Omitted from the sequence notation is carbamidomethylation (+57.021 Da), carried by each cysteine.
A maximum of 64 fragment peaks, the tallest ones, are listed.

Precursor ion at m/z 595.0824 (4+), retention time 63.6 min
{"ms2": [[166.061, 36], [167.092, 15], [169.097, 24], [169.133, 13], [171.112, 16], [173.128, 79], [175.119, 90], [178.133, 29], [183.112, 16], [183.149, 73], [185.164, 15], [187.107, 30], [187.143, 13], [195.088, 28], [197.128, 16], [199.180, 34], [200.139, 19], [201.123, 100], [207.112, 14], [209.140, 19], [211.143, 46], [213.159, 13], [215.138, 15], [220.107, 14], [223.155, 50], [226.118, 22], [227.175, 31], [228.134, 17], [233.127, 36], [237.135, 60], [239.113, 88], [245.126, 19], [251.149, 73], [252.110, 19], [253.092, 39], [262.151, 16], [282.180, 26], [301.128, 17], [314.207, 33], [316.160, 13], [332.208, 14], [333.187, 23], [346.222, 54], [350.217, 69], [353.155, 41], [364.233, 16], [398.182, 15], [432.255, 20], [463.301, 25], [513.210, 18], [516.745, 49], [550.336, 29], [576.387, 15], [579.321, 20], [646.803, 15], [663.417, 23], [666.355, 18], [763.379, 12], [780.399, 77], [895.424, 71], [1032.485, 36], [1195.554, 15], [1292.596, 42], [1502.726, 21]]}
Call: VSLLVHLLPLPYHDNSFVASR [0.99]
Modified residues: none; Theoretical neutral mass: 2376.2954 Da; Intensity explained: 39%; Cleavages seen: 13 of 20; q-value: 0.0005; Neutral mass: 2376.300 Da; Stretches of unproven order: V1-S2, L3-L8, P9-L10
Peak identities:
- 169.097: b2-H2O
- 175.119: y1
- 187.107: b2
- 245.126: y2-NH3
- 262.151: y2
- 282.180: b3-H2O
- 314.207: int SLL
- 316.160: y3-NH3
- 333.187: y3
- 350.217: int LVH
- 364.233: int HLL
- 398.182: int PYH
- 432.255: y4
- 463.301: int LLVH
- 513.210: int PYHD
- 516.745: y9^2
- 579.321: y5
- 646.803: y11^2
- 666.355: y6
- 780.399: y7
- 895.424: y8
- 1032.485: y9
- 1195.554: y10
- 1292.596: y11
- 1502.726: y13

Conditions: Enzyme: trypsin. Tandem mass spectra were obtained by HCD.